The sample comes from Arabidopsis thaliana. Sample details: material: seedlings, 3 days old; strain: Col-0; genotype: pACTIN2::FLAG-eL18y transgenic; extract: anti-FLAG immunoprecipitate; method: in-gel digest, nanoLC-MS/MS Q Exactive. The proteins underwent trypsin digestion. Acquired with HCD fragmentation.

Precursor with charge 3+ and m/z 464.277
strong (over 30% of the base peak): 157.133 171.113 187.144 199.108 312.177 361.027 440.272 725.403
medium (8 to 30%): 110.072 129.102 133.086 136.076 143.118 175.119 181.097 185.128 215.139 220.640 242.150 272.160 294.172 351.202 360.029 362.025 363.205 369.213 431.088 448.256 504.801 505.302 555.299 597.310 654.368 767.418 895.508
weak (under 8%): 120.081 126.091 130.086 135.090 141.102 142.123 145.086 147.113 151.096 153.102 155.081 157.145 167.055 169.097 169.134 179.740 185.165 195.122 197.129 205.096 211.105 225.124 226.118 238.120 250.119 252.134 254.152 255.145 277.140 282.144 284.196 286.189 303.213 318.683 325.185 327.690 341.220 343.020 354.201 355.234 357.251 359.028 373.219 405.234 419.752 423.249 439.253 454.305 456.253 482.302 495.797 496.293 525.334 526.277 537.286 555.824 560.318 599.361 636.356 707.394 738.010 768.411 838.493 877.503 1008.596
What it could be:
* IGITLPAATQLHR: 0.98
Mods: none | Matched intensity: 25% | Backbone bonds with an ion: 7 of 12 | Precursor neutral mass: 1389.809 Da
Ions assigned: imm H = 110.072, a2 = 143.118, b2-H2O = 153.102, b2 = 171.113, y1 = 175.119, int. GIT-H2O = 254.152, int. GIT = 272.160, b3 = 284.196, y2 = 312.177, y5-H2O++ = 318.683, y5++ = 327.690, y6-H2O++ = 354.201, y6++ = 363.205, y5-H2O = 636.356, y5 = 654.368, y6-H2O = 707.394, y6 = 725.403, b9 = 838.493